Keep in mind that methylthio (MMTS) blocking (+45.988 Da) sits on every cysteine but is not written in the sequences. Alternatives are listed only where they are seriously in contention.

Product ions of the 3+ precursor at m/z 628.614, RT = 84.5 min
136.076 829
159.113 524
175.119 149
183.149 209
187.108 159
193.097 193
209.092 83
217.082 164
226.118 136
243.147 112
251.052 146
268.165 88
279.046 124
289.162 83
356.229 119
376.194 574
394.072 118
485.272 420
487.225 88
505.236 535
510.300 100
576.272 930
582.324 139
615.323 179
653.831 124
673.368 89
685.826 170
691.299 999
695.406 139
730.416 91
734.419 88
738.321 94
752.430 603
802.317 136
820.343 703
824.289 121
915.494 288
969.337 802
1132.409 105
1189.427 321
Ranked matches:
  NKIEPLGYCEDAESNR 0.99
Mods: only the fixed ones
Elemental formula: C77H122N22O29S2
Calculated mass: 1882.8189 Da
Source protein: PHD finger protein 3 (PHF3, Q92576)
Residues: 394-409
Taxon: Homo sapiens
Residues whose order the peaks leave open: N1-K2
Interpreted peaks: imm(Y) = 136.08; y1 = 175.12; ES internal = 217.08; b2-NH3 = 226.12; b2 = 243.15; CE-CO internal = 251.05; PLG internal = 268.17; CE internal = 279.05; y2 = 289.16; b3 = 356.23; y3 = 376.19; CED internal = 394.07; b4 = 485.27; y4-H2O = 487.23; y4 = 505.24; y5 = 576.27; b5 = 582.32; y6 = 691.30; b6 = 695.41; b7-H2O = 734.42; b7 = 752.43; y7 = 820.34; b8 = 915.49; y8 = 969.34; y9 = 1132.41; y10 = 1189.43

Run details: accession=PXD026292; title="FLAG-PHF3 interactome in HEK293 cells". Sample from Homo sapiens. The study identifies PHF3 as a reader of the phosphorylated RNA polymerase II C-terminal domain and a regulator of transcription and mRNA stability. This dataset maps the PHF3 interactome: FLAG-tagged PHF3 was transiently expressed in HEK293T cells and immunoprecipitated with anti-FLAG beads, with empty-vector immunoprecipitations as controls, across several independent experiments. Recorded for this sample: strain: HEK293T; material: cells (anti-FLAG immunoprecipitate); time: 48 h after transfection; extract: glycine eluate, trypsin digest. Enzymatic digestion was performed using trypsin. Fragmentation was carried out by HCD, with Q Exactive as the instrument.